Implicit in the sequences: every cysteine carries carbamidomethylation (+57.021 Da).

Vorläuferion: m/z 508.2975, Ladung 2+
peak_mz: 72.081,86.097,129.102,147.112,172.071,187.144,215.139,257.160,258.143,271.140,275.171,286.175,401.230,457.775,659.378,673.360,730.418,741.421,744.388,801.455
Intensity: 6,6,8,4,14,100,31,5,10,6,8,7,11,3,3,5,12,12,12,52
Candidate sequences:
* TLAAIRDQK [low]
* TLAALRDQK [low]
Leucine and isoleucine cannot be told apart here.
Ions assigned for the leading candidate: 86.097 = immonium L/I; 129.102 = y1-H2O; 147.112 = y1; 187.144 = a2; 215.139 = b2; 257.160 = y2-H2O; 258.143 = y2-NH3; 275.171 = y2; 286.175 = b3; 401.230 = y7(2+); 457.775 = y8(2+); 659.378 = y5; 730.418 = y6; 741.421 = b7; 801.455 = y7

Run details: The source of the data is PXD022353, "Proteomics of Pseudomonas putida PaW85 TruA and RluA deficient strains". Sample species: Pseudomonas putida KT2440. Sample details: strain: PaW85 (KT2440 isogenic); material: whole cells; genotype: rluA deletion; medium: M9 glucose + casamino acids; time: mid-log phase. For digestion, trypsin was used. Instrument used: LTQ Orbitrap XL.